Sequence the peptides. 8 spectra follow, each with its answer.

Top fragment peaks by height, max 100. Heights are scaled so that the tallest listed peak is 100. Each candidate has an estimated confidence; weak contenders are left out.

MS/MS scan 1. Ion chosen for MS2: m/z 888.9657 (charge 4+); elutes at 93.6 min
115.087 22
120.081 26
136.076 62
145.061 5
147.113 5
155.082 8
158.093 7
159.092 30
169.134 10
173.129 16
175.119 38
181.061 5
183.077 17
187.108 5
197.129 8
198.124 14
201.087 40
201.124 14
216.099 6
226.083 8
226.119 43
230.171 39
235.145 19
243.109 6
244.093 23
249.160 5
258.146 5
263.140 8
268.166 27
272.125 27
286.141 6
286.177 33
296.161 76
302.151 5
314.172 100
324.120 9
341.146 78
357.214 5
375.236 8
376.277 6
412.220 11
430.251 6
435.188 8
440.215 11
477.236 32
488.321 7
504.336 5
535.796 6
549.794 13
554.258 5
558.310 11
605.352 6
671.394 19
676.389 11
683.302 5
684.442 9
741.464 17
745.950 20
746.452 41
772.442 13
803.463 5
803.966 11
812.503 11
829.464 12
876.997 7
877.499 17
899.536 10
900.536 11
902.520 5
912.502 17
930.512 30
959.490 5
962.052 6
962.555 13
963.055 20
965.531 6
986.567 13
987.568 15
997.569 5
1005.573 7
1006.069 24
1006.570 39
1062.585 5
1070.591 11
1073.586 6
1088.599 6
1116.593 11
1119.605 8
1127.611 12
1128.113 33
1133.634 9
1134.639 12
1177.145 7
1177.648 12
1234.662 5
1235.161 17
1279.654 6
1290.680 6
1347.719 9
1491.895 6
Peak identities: b_3 = 314.172 | internal PQD = 341.146 | b_3-H2O = 296.161 | imm. Y = 136.076 | internal AGP = 226.119 | b_2 = 201.087 | cleaved tag = 230.171 | y_1 = 175.119 | a_3 = 286.177 | b_4 = 477.236 | internal VGD = 272.125 | imm. F = 120.081 | y_12 2+ = 745.950 | y_16 2+ M+2 = 963.055 | b_2-H2O = 183.077 | y_7 = 741.464 | y_10 M+1 = 987.568 | y_16 2+ M+1 = 962.555 | y_10 = 986.567 | y_11 M+1 = 1134.639 | internal PQDV = 440.215 | y_8 = 812.503 | y_9 M+1 = 900.536 | y_11-H2O 2+ = 558.310 | y_9 = 899.536 | y_6 = 684.442 | y_11 = 1133.634 | internal YVGD = 435.188 | y_3 = 375.236 | y_14 2+ = 876.997 | y_1-NH3 = 158.093 | y_4 = 488.321 | y_17 2+ = 1005.573 | y_16 2+ = 962.052 | internal SAG = 216.099 | internal GDL = 286.141 | internal PQDVNE = 683.302 | internal SGL = 258.146 | y_13 2+ = 803.463 | internal PQDVN = 554.258
Top candidate: [+42.0106]-ASLYVGDLPQDVNESGLFDK[+229.1629]FSSAGPVLSIR (confidence 99%)

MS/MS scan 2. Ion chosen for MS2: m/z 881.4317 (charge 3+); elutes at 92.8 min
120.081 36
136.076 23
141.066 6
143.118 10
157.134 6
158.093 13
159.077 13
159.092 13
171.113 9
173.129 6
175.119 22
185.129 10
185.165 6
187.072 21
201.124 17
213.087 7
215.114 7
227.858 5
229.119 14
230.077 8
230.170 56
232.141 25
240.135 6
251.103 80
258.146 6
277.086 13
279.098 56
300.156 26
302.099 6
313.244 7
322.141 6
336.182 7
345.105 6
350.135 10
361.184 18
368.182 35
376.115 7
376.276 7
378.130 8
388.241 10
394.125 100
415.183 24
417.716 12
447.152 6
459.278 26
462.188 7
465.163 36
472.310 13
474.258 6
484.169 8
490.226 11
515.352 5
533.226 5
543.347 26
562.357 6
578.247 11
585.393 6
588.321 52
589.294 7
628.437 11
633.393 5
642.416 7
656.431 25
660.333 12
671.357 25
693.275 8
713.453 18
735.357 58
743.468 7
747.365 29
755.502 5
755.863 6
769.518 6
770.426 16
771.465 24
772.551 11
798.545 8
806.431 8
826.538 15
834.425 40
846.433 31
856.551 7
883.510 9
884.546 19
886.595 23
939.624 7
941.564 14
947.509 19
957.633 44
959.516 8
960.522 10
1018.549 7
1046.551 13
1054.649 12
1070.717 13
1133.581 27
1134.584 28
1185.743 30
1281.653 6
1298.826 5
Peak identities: b_5 = 735.357 | cleaved tag = 230.170 | b_4 = 588.321 | b_6 = 834.425 | imm. F = 120.081 | y_8 = 846.433 | y_7 = 747.365 | b_9 M+1 = 1134.584 | b_9 = 1133.581 | b_3 = 459.278 | internal LAD = 300.156 | b_5-CH4SO = 671.357 | y_2 = 232.141 | internal LADD = 415.183 | y_1 = 175.119 | b_7 = 947.509 | y_3 = 361.184 | b_6-CH4SO = 770.426 | y_10 = 1046.551 | y_1-NH3 = 158.093 | y_6 = 660.333 | y_4 = 490.226 | b_2 = 388.241 | y_9 M+1 = 960.522 | b_7-CH4SO = 883.510 | y_9 = 959.516 | a_6 = 806.431 | b_8 = 1018.549 | y_2-NH3 = 215.114 | y_5 = 589.294 | internal VSA = 258.146 | internal DDN = 345.105 | internal FSS = 322.141 | internal ADD = 302.099 | internal VSA-H2O = 240.135
Top candidate: [+229.1629]-SAAEM[+15.9949]VLADDNFSSIVSAVEEGR (confidence 99%)

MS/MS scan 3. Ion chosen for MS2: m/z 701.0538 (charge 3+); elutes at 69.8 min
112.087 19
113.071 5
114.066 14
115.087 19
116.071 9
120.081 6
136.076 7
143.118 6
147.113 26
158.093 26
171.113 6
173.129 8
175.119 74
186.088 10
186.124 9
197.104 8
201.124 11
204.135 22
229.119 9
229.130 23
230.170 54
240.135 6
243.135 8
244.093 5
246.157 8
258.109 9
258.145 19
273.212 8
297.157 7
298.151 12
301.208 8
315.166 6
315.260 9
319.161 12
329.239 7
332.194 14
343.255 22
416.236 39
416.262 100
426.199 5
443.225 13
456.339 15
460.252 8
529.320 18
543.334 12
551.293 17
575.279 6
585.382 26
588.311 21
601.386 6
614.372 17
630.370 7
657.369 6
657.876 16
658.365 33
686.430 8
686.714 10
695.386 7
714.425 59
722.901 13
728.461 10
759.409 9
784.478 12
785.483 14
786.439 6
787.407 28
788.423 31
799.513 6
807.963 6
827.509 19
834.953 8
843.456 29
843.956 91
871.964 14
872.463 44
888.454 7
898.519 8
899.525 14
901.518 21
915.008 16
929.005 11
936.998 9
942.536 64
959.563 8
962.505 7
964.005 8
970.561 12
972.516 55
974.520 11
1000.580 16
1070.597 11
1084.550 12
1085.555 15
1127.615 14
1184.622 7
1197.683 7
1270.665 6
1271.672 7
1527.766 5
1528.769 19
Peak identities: y_4 = 416.262 | y_1 = 175.119 | cleaved tag = 230.170 | b_2 = 416.236 | b_4 = 658.365 | y_8 = 788.423 | b_14 2+ = 843.456 | b_5 = 787.407 | y_1-NH3 = 158.093 | y_2-NH3 = 229.130 | y_9 = 901.518 | y_6 = 588.311 | internal SIG = 258.145 | imm. R-NH3 = 112.087 | b_3 = 529.320 | b_8 2+ = 551.293 | y_13 2+ = 657.876 | y_10 = 1000.580 | b_8-NH3 M+1 = 1085.555 | b_15 2+ = 871.964 | b_8-NH3 = 1084.550 | a_5 = 759.409 | y_16-NH3 2+ = 834.953 | b_1 = 301.208 | y_2 = 246.157 | a_1 = 273.212 | parent-NH3 3+ = 695.386 | a_4 = 630.370 | b_6 = 888.454 | b_10 2+ = 657.369 | internal SIG-H2O = 240.135
Top candidate: [+229.1629]-ADLEETGRVLSIGDGIAR (confidence 99%)

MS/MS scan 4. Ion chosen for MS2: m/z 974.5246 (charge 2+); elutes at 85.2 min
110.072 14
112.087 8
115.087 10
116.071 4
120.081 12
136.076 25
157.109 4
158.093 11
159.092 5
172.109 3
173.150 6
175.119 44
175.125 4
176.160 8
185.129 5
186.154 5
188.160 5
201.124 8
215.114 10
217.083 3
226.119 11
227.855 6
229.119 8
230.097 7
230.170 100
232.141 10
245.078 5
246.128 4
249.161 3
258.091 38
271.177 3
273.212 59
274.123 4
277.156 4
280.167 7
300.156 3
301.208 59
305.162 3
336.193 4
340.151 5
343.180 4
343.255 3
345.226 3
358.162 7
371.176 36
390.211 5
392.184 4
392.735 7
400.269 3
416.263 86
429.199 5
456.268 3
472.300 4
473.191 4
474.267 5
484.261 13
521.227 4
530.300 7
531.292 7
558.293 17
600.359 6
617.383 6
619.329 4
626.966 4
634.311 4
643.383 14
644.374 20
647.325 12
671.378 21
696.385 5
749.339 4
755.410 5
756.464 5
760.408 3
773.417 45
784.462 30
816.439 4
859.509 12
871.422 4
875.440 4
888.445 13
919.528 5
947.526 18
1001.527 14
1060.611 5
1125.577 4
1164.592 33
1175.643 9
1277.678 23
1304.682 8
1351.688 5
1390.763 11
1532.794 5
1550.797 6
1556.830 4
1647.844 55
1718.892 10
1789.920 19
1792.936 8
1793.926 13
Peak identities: cleaved tag = 230.170 | y_4 = 416.263 | b_1 = 301.208 | a_1 = 273.212 | y_14 = 1647.844 | y_7 = 773.417 | y_1 = 175.119 | internal PC[+57.0215] = 258.091 | internal PC[+57.0215]I = 371.176 | y_10 = 1164.592 | b_5 = 784.462 | imm. Y = 136.076 | y_11 = 1277.678 | b_4 = 671.378 | y_6 = 644.374 | b_6 = 947.526 | b_3 = 558.293 | y_9 = 1001.527 | a_4 = 643.383 | y_8 = 888.445 | internal PC[+57.0215]II = 484.261 | internal PC[+57.0215]IIY = 647.325 | y_1-NH3 = 158.093 | y_12 = 1390.763 | y_2 = 232.141 | y_2-NH3 = 215.114 | b_8 = 1175.643 | internal ID = 229.119 | imm. R-NH3 = 112.087 | b_9 = 1304.682 | internal ID-CO = 201.124 | a_3 = 530.300 | internal PC[+57.0215]-CO = 230.097 | internal IDE = 358.162 | y_5 = 531.292 | y_13 = 1550.797 | internal AI = 185.129 | b_11 = 1532.794 | internal EIDA = 429.199 | a_5 = 756.464 | internal IDE-H2O = 340.151 | a_6 = 919.528 | y_7-H2O = 755.410 | b_7 = 1060.611 | internal DE = 245.078 | internal C[+57.0215]I-CO = 246.128 | internal YIDE = 521.227 | internal IY = 277.156 | internal DEID = 473.191 | internal C[+57.0215]I = 274.123 | y_1-H2O = 157.109 | y_8-NH3 = 871.422 | internal YID = 392.184 | internal IDA = 300.156 | internal DE-CO = 217.083 | internal IY-CO = 249.161 | y_3 = 345.226 | internal PC[+57.0215]IIYI = 760.408
Top candidate: [+229.1629]-APC[+57.0215]IIYIDEIDAIGR (confidence 99%)

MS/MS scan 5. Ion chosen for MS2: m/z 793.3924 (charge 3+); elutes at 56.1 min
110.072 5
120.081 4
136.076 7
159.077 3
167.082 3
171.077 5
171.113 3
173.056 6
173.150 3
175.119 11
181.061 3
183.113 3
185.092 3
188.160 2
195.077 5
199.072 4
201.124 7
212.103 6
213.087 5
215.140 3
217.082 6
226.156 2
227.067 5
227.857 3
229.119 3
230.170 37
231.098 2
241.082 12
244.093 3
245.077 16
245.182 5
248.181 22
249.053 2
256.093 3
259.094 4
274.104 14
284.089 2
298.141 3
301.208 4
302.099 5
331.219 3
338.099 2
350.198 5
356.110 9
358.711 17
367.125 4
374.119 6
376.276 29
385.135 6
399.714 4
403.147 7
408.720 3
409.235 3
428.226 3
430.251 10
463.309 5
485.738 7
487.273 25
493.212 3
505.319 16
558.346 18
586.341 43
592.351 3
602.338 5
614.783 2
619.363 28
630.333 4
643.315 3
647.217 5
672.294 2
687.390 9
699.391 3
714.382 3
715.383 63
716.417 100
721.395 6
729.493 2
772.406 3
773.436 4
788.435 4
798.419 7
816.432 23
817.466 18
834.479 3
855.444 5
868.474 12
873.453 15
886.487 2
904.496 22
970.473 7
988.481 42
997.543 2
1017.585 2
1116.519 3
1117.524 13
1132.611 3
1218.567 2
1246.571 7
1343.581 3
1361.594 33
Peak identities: y_4 = 716.417 | b_5 = 715.383 | b_4 = 586.341 | b_8 = 988.481 | cleaved tag = 230.170 | b_11 = 1361.594 | y_1 = 376.276 | y_3 = 619.363 | b_3 = 487.273 | b_6 = 816.432 | y_6 = 904.496 | y_5 = 817.466 | a_4 = 558.346 | y_4 2+ = 358.711 | internal DE = 245.077 | y_2 = 505.319 | b_7 = 873.453 | internal TGD = 274.104 | b_9 = 1117.524 | internal EE-H2O = 241.082 | b_2 = 430.251 | a_5 = 687.390 | internal DEE-H2O = 356.110 | b_6-H2O = 798.419 | internal LS = 201.124 | b_10 = 1246.571 | internal ETGD = 403.147 | b_8-H2O = 970.473 | internal GD = 173.056 | internal DEE = 374.119 | internal DE-CO = 217.082 | internal PN = 212.103 | y_3-NH3 = 602.338 | internal GDE = 302.099 | internal DE-H2O = 227.067 | y_4-NH3 2+ = 350.198 | internal ET-H2O = 213.087 | b_7-H2O = 855.444 | a_6 = 788.435 | internal EE = 259.094 | internal LS-H2O = 183.113 | internal VE = 229.119 | a_1 = 331.219 | b_11-H2O = 1343.581 | y_4-NH3 = 699.391 | internal TG = 159.077 | internal NE = 244.093 | y_5 2+ = 409.235 | y_8 = 1132.611 | internal TGD-H2O = 256.093 | y_6-H2O = 886.487 | a_10 = 1218.567 | internal ET = 231.098 | internal GDE-H2O = 284.089 | y_7 = 1017.585
Top candidate: [+229.1629]-EAGVETGDEEDLSTPNEK[+229.1629] (confidence 98%)

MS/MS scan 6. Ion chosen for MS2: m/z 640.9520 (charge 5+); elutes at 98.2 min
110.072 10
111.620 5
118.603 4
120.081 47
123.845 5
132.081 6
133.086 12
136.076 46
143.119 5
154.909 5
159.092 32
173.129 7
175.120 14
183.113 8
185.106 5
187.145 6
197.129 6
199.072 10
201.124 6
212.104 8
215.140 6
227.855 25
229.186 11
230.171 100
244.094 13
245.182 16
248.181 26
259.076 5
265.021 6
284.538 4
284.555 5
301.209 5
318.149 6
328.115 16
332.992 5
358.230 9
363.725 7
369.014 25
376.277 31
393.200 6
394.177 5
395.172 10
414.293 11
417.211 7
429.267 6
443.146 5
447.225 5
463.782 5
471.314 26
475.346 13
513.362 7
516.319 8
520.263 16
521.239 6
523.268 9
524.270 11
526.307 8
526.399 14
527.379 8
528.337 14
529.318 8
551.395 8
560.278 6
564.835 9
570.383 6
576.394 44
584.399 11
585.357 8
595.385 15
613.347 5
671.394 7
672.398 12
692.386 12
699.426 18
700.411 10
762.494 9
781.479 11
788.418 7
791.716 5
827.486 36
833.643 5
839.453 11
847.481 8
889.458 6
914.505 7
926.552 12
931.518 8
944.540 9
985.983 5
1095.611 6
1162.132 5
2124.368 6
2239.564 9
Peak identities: cleaved tag = 230.171 | y_3 = 576.394 | b_5 = 827.486 | y_1 = 376.277 | b_2 = 471.314 | b_4 = 699.426 | y_2 = 475.346 | b_6 = 926.552 | b_3 = 584.399 | y_5 = 762.494 | b_1 = 358.230
Top candidate: [+229.1629]-QLIDQVVQTALSETQDPDDISVTVK[+229.1629] (confidence 90%)

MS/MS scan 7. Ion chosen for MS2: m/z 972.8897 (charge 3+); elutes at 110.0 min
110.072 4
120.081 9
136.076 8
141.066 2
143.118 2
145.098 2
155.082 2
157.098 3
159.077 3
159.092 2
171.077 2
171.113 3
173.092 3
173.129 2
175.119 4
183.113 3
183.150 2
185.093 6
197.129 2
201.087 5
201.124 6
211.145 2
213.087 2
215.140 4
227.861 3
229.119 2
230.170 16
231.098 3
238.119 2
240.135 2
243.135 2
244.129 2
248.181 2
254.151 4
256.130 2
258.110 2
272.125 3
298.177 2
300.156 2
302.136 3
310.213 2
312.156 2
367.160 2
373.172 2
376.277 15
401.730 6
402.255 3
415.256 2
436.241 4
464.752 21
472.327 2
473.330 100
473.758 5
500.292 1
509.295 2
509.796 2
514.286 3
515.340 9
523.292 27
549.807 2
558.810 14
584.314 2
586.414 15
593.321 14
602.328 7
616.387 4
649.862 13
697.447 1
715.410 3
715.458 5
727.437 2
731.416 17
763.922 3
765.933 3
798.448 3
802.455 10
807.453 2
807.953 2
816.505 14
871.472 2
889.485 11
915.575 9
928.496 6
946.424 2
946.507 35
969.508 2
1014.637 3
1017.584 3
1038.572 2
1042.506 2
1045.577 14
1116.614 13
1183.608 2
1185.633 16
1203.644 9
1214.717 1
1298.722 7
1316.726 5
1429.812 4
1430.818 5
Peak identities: y_2 = 473.330 | b_8 = 946.507 | b_5 = 731.416 | cleaved tag = 230.170 | b_11-H2O = 1185.633 | y_3 = 586.414 | y_1 = 376.277 | b_9 = 1045.577 | y_5 = 816.505 | b_10 = 1116.614 | b_7 = 889.485 | b_6 = 802.455 | y_6 = 915.575 | b_3 = 515.340 | b_11 = 1203.644 | b_12-H2O = 1298.722 | internal SL = 201.124 | b_8-H2O = 928.496 | y_4 = 715.458 | internal AE = 201.087 | b_13 M+1 = 1430.818 | b_12 = 1316.726 | internal IT = 215.140 | b_4 = 616.387 | b_13 = 1429.812 | internal VA = 171.113 | a_9 = 1017.584 | internal TA = 173.092 | internal SL-H2O = 183.113 | b_2 = 402.255 | internal AEA = 272.125 | internal TE = 231.098 | internal GV = 157.098 | internal AS = 159.077 | y_7 = 1014.637 | internal TAE = 302.136 | internal SL-CO = 173.129 | internal TAEA = 373.172 | internal EI = 243.135 | internal EAV = 300.156 | internal TE-H2O = 213.087 | internal IT-H2O = 197.129 | internal IP-CO = 183.150 | internal VA-CO = 143.118 | internal IP = 211.145 | internal TA-CO = 145.098 | b_7-H2O = 871.472 | internal AS-H2O = 141.066 | internal SLLT = 415.256 | internal TA-H2O = 155.082 | internal SGV = 244.129 | y_9 = 1214.717 | y_4-H2O = 697.447
Top candidate: [+229.1629]-TAITDASGVASLLTTAEAVVTEIPK[+229.1629] (confidence 99%)

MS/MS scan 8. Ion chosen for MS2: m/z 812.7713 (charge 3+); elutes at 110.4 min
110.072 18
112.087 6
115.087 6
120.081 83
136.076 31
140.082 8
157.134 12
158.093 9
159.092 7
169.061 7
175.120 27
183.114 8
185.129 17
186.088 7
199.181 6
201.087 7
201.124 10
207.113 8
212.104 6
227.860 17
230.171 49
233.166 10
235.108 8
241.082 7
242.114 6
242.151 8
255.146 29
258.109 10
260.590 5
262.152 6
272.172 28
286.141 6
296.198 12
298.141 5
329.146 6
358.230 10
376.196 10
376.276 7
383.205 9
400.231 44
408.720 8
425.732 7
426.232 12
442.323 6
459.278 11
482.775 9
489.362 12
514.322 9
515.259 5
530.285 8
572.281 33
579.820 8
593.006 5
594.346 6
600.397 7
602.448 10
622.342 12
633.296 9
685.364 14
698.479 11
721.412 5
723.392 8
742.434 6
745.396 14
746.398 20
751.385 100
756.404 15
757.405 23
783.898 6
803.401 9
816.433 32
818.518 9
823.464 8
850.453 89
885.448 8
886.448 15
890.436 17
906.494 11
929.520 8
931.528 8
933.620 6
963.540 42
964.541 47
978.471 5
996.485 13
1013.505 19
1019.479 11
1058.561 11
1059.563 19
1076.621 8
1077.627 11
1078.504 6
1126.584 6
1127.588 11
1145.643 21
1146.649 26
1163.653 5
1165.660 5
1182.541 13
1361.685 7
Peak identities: b_4 = 751.385 | b_5 = 850.453 | imm. F = 120.081 | cleaved tag = 230.171 | b_6 M+1 = 964.541 | y_3 = 400.231 | b_6 = 963.540 | y_5 = 572.281 | imm. Y = 136.076 | y_2-NH3 = 255.146 | y_2 = 272.172 | y_1 = 175.120 | b_8-H2O M+1 = 1146.649 | b_8-H2O = 1145.643 | y_9 = 1013.505 | internal AL = 185.129 | y_7 = 756.404 | y_6 = 685.364 | y_9-NH3 = 996.485 | b_3 = 622.342 | internal AL-CO = 157.134 | b_2 = 459.278 | b_7 M+1 = 1077.627 | b_1 = 358.230 | internal QE = 258.109 | internal LS = 201.124 | y_3-NH3 = 383.205 | y_1-NH3 = 158.093 | internal SF-CO = 207.113 | internal IQ = 242.151 | y_8 = 885.448 | b_7 = 1076.621 | internal SF = 235.108 | internal LS-H2O = 183.114 | a_4 = 723.392 | internal EA = 201.087 | internal LGD = 286.141 | y_10 = 1126.584 | a_3 = 594.346 | internal QEA = 329.146 | imm. R-NH3 = 112.087 | y_4 = 515.259 | b_8 = 1163.653
Top candidate: [+229.1629]-QTYEVLLSFIQEALGDQPR (confidence 99%)

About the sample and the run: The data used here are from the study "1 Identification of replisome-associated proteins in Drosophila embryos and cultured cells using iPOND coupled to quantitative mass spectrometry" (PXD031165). Species: Drosophila melanogaster. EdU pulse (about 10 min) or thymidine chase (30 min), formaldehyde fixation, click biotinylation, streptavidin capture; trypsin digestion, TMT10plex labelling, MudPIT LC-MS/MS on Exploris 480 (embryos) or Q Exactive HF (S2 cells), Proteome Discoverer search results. The sample was digested using trypsin. Fragmentation by HCD.